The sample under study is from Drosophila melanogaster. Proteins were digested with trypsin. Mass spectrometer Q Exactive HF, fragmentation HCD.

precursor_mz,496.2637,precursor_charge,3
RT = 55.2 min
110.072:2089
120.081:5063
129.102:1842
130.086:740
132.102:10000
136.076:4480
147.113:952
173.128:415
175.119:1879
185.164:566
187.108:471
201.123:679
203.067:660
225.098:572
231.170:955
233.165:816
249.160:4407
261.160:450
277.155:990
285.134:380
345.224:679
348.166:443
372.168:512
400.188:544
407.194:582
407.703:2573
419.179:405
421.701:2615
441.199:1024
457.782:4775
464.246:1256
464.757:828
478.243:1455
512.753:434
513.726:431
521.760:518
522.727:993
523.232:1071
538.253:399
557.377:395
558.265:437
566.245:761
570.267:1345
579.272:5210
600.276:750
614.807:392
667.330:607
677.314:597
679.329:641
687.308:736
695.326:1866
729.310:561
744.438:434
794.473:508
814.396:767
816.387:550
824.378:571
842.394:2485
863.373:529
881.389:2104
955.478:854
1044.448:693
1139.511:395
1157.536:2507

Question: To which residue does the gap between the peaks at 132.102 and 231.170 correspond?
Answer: Taking the difference yields 99.068, in agreement with valine (V), residue mass 99.068.

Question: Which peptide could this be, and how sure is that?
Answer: LYGHSHFISDVVL
Confidence: near certain

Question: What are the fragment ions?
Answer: 132.102 [y1], 231.170 [y2], 277.155 [b2], 558.265 [b5], 695.326 [b6], 348.166 [b6++], 842.394 [b7], 421.701 [b7++], 955.478 [b8], 478.243 [b8++], 521.760 [b9++], 1157.536 [b10], 579.272 [b10++], 677.314 [b6-H2O], 824.378 [b7-H2O], 512.753 [b9-H2O++], 570.267 [b10-H2O++], 249.160 [a2], 667.330 [a6], 814.396 [a7], 173.128 [int IS-CO], 201.123 [int IS], 203.067 [int SD], 225.098 [int HS], 233.165 [int FI-CO], 261.160 [int FI], 285.134 [int HF], 372.168 [int SHF], 419.179 [int GHSH], 110.072 [H immonium], 120.081 [F immonium], 136.076 [Y immonium]